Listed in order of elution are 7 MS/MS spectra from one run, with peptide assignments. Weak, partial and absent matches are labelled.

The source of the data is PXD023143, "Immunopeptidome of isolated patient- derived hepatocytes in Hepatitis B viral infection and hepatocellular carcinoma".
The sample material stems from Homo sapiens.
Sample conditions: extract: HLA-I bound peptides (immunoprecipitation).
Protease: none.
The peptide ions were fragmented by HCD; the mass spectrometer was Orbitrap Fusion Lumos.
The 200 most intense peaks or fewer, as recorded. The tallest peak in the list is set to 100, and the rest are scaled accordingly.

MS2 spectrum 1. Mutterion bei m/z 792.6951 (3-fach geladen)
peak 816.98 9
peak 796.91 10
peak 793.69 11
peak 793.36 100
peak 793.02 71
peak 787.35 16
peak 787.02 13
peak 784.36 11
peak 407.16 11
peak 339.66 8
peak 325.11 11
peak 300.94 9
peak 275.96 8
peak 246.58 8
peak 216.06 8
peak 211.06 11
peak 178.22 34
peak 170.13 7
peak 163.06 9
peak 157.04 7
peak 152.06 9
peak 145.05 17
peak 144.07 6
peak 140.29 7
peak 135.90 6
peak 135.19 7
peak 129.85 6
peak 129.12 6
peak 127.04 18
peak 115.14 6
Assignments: nothing assigned
Likeliest peptide: not identified

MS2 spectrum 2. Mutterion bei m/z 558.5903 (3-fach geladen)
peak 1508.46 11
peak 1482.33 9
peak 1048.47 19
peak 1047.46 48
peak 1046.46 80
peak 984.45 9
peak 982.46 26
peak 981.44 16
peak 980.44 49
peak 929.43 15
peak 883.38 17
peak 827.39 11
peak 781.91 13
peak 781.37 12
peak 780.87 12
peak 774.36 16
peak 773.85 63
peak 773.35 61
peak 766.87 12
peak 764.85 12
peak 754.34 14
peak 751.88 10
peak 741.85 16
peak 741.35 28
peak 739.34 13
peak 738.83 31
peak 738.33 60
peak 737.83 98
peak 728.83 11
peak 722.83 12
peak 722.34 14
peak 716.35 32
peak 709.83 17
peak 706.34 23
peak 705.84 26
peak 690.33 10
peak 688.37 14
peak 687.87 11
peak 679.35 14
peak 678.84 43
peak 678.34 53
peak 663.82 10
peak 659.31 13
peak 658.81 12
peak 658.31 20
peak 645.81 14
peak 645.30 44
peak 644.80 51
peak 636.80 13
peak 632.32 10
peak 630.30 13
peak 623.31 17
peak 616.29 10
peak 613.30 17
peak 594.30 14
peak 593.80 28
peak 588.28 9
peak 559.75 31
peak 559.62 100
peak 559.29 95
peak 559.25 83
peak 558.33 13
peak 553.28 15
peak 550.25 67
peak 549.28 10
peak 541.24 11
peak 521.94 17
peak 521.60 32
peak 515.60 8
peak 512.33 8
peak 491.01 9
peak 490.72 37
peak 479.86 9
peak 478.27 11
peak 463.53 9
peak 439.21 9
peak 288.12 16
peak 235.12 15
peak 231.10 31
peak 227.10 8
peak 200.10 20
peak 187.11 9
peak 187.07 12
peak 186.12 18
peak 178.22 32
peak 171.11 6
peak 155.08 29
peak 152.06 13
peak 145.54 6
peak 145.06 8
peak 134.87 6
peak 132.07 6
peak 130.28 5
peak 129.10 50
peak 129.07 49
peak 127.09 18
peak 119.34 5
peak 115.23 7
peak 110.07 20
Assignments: nothing assigned
Likeliest peptide: unassigned

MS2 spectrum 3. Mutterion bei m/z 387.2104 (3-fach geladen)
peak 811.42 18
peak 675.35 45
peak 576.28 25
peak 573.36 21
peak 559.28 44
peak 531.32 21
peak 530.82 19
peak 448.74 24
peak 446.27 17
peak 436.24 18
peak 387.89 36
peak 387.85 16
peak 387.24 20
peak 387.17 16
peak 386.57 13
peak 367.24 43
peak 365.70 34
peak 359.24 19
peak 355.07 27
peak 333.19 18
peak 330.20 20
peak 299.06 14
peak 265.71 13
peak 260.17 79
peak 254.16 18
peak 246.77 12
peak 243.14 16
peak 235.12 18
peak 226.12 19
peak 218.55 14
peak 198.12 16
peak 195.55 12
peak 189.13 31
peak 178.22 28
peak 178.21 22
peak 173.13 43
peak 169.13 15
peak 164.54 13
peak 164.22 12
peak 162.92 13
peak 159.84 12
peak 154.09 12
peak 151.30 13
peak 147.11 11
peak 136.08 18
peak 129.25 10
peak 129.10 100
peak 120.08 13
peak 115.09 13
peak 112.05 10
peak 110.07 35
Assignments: nothing assigned
Likeliest peptide: no reliable match

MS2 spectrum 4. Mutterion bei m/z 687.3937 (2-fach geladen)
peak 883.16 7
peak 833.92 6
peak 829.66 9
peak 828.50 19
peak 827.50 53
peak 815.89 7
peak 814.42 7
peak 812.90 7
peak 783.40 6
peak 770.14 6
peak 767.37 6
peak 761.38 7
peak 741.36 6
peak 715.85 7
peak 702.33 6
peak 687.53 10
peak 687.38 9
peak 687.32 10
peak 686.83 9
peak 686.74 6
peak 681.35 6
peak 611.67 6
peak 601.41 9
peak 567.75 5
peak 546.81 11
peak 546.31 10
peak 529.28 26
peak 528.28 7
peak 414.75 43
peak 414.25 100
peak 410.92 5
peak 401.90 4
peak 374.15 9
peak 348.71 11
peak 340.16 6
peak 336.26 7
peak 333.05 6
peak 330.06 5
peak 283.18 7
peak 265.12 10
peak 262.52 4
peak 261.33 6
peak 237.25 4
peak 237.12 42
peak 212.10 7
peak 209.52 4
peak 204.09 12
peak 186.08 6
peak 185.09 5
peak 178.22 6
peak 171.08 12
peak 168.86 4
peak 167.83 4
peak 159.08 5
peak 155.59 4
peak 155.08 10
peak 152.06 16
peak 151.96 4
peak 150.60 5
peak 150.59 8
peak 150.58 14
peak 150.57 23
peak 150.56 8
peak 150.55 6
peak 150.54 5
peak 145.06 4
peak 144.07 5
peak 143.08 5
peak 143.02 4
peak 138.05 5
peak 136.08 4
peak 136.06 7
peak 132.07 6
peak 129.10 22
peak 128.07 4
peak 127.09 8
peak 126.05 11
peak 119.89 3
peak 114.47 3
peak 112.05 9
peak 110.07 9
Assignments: nothing assigned
Likeliest peptide: unknown

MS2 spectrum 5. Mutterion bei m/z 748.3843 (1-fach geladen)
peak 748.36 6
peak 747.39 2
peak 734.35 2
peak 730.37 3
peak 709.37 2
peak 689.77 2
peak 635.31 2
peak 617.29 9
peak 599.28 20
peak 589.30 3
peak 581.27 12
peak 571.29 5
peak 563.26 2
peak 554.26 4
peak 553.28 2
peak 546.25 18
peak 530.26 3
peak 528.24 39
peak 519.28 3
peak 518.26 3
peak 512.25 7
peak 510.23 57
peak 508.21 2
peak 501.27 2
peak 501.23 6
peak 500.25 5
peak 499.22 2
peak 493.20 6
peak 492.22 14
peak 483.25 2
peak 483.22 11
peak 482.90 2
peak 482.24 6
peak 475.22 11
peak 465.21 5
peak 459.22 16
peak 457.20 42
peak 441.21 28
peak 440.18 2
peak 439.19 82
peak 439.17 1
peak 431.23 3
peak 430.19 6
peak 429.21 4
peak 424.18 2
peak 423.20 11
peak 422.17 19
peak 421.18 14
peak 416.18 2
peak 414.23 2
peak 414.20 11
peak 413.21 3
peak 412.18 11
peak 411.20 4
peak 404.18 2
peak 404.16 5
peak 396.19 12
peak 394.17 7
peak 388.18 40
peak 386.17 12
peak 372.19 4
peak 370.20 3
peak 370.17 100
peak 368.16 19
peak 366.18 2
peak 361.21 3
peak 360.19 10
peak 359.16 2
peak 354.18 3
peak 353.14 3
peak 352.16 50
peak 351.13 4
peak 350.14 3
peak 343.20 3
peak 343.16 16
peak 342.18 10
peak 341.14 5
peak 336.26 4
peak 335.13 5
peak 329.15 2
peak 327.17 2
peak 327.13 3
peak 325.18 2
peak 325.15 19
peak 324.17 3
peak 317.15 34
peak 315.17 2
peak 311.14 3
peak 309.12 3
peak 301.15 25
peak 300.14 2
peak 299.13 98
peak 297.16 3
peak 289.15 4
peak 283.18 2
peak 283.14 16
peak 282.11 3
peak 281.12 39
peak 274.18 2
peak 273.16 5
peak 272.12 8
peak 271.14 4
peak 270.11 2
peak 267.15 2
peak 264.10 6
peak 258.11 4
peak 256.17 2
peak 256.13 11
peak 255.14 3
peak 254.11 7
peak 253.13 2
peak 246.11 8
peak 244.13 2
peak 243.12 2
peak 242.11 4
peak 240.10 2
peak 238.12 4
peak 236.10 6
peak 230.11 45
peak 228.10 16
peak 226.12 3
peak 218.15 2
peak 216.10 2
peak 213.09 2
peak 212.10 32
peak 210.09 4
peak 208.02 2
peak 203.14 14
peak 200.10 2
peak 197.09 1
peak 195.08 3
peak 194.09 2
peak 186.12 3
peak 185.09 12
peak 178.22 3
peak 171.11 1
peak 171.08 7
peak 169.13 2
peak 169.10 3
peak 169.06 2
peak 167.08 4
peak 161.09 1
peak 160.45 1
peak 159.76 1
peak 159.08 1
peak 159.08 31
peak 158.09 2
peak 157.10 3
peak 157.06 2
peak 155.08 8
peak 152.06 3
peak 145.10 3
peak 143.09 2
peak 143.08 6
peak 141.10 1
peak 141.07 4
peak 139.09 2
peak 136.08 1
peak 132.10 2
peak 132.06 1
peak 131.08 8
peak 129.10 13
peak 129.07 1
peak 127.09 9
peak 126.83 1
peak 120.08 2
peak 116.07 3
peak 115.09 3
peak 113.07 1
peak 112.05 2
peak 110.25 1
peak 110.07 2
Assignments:
y1 +L: 132.10
y2 +A: 203.14
y3 +A: 274.18
y4 +S: 361.21
y6 +SA: 519.28
b2 +SA: 159.08
b3 +A: 230.11
b4 +S: 317.15
b5 +A: 388.18
b6 +S: 475.22
b7 +A: 546.25
b8 +A: 617.29
y3-H2O: 256.17
y4-H2O: 343.20
y5-H2O: 414.23
y6-H2O: 501.27
b4-H2O: 299.13
b5-H2O: 370.17
b6-H2O: 457.20
b7-H2O: 528.24
b8-H2O: 599.28
a2: 131.08
a4: 289.15
a5: 360.19
a7: 518.26
a8: 589.30
precursor-H2O: 730.37
internal SAS-H2O: 228.10
internal SAS: 246.11
internal AASA: 301.15
b4-H2O isotope: 300.14
Likeliest peptide: SAASASAAL
P(correct): 95%
Alternative assignments: n/a

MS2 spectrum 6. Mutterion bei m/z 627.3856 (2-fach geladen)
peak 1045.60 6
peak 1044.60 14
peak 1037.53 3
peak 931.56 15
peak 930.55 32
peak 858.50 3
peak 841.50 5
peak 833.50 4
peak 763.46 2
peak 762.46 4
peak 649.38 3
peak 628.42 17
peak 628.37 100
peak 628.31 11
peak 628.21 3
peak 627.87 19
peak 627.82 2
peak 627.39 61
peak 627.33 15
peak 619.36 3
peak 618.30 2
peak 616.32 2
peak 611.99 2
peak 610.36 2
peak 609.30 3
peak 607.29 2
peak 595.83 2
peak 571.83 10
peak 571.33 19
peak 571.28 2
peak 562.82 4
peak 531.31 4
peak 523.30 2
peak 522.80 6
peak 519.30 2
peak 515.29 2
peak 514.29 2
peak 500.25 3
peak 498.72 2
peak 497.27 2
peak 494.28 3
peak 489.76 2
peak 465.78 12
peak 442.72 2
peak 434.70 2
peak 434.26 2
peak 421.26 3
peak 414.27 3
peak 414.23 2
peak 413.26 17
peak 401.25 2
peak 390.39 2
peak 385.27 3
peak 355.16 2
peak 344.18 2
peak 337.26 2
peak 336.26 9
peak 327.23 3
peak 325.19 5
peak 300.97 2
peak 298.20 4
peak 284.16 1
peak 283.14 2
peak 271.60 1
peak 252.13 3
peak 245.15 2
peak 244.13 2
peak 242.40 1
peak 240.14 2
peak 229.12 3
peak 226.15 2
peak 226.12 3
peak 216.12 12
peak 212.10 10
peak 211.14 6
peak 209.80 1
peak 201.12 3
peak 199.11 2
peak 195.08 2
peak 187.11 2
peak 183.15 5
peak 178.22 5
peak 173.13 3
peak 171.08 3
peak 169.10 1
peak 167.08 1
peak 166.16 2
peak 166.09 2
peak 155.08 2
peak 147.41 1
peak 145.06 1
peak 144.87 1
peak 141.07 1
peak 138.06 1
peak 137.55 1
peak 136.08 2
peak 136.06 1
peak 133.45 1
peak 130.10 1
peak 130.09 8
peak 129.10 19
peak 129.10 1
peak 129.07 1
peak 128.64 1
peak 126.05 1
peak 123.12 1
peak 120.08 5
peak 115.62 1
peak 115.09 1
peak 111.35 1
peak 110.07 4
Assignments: nothing assigned
Likeliest peptide: no peptide assigned
Several fragments fit a peptide of similar m/z: LPNPALQRFKA, charge 2, m/z 627.87; its peaks: b2 211.14, b3 325.19, y5 649.38, y6 762.46, y7 833.50, y8 930.55, y9 1044.60

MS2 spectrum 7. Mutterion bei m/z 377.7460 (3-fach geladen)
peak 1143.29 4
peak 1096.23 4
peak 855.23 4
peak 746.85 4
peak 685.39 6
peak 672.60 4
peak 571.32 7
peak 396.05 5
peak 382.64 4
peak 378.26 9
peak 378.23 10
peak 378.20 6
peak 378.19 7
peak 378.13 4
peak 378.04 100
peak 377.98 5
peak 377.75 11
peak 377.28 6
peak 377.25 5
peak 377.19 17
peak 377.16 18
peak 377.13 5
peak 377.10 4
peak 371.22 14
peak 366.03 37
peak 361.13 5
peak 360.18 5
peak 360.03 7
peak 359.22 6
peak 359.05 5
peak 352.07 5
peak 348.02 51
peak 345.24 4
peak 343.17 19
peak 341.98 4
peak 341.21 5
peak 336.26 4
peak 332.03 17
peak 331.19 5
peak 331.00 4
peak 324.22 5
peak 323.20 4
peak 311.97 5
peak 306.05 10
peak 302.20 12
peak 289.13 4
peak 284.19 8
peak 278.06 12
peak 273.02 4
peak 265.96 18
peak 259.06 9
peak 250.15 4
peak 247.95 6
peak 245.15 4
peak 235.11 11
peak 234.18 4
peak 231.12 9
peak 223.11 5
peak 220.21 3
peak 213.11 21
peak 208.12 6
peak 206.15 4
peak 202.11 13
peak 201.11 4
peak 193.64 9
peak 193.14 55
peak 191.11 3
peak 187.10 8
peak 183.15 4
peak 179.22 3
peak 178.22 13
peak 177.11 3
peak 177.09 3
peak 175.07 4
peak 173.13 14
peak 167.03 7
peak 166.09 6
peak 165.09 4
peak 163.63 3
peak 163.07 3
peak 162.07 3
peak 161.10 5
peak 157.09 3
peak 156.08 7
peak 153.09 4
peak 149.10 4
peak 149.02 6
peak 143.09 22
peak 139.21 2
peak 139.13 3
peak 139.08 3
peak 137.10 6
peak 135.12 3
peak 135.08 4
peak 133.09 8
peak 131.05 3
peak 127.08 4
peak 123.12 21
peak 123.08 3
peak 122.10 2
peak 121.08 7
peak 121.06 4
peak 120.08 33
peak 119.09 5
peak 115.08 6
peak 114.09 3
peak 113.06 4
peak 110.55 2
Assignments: nothing assigned
Likeliest peptide: no peptide assigned